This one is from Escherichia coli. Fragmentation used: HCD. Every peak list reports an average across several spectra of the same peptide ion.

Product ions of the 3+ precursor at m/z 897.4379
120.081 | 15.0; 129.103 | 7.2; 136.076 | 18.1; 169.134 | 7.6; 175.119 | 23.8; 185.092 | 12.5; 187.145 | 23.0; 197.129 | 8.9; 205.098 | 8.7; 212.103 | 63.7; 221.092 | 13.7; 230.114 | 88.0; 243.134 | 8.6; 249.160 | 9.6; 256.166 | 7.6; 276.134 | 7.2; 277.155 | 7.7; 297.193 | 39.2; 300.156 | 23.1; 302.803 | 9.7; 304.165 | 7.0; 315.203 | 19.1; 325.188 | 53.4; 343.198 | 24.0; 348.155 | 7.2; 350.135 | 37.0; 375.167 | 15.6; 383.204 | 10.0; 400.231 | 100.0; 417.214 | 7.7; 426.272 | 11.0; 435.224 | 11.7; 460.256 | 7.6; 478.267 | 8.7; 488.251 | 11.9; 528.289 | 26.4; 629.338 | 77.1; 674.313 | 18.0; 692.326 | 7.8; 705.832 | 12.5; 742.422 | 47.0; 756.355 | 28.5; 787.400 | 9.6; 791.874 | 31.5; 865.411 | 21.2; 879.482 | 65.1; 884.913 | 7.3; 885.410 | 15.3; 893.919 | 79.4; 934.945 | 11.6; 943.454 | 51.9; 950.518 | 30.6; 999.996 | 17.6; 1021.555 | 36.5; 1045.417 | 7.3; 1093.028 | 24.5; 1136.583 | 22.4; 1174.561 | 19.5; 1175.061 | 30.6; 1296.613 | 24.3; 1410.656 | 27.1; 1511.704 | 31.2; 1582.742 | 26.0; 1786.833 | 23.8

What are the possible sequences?
GATIYGEIVGFATNC[+57.0215]DAAHITQPQR
Certainty: 99%

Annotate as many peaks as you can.
120.081 imm F, 136.076 imm Y, 175.119 y1, 205.098 int(GF), 212.103 b3-H2O, 221.092 int(YG), 230.114 b3, 243.134 int(EI), 249.160 int(IY-CO), 276.134 int(GFA), 277.155 int(IY), 300.156 int(GEI), 304.165 int(VGF), 315.203 a4, 325.188 b4-H2O, 343.198 b4, 350.135 int(YGE), 383.204 y3-NH3, 400.231 y3, 435.224 int(TIYG), 488.251 b5-H2O, 528.289 y4, 629.338 y5, 674.313 b7-H2O, 692.326 b7, 705.832 y12++, 742.422 y6, 756.355 y13++, 787.400 b8-H2O, 791.874 y14++, 865.411 y15++, 879.482 y7, 884.913 y16-H2O++, 885.410 y16-NH3++, 893.919 y16++, 934.945 y17-NH3++, 943.454 y17++, 950.518 y8, 999.996 y18++, 1021.555 y9, 1093.028 y20++, 1136.583 y10, 1174.561 y21++, 1175.061 y21++ 13C, 1296.613 y11, 1410.656 y12, 1511.704 y13, 1582.742 y14, 1786.833 y16

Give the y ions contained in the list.
y1, y3, y4, y5, y6, y7, y8, y9, y10, y11, y12, y13, y14, y15, y16, y17, y18, y20 and y21.

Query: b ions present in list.
b3, b4 and b7.